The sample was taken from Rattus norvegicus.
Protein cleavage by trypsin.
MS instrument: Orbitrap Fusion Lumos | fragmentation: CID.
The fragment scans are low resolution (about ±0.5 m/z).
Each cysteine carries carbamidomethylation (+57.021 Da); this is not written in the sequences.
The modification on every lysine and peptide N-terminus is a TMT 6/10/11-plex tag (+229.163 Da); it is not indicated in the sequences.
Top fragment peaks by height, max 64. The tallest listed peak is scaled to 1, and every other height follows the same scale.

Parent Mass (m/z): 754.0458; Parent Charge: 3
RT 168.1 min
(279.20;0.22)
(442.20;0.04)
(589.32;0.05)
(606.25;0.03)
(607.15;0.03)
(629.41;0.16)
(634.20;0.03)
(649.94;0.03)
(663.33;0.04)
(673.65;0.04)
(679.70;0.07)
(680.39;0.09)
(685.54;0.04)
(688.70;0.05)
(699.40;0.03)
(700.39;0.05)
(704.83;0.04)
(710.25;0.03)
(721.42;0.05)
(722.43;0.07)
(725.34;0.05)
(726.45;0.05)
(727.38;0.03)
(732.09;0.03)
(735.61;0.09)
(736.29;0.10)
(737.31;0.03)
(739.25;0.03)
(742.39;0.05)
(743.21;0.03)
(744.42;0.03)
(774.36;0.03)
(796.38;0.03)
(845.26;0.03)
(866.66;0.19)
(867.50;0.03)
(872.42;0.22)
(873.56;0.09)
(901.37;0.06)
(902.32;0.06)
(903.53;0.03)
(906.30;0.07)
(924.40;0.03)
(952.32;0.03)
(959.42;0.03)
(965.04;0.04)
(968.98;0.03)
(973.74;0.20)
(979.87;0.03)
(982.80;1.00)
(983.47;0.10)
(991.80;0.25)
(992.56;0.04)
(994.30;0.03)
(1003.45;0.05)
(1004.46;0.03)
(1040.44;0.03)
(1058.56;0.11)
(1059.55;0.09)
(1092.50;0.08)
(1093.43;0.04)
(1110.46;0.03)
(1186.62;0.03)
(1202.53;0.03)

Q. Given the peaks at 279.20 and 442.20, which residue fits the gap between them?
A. Measured gap 163.00 versus residue mass 163.06: a match to tyrosine (Y).

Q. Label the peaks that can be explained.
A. 279.20 (y2 +PY); 442.20 (y3 +Y); 845.26 (y7); 1003.45 (y9 +TG); 1202.53 (y11 +QA); 872.42 (b7); 959.42 (b8 +S); 1058.56 (b9 +V); 1186.62 (b10 +Q); 629.41 (b11^2+ +A); 866.66 (b16^2+); 991.80 (b18^2+ +SY); 982.80 (b18-H2O^2+); 873.56 (b7 13C); 1004.46 (y9 13C); 1059.55 (b9 13C)

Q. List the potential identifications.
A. SNSIAAVSVQATGTQSSYPY
Confidence: 99%
Other candidates: n/a

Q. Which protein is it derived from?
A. Ribokinase (Rbks, A6HA35), residues 295 to 314.

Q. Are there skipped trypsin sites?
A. Missed sites: 0.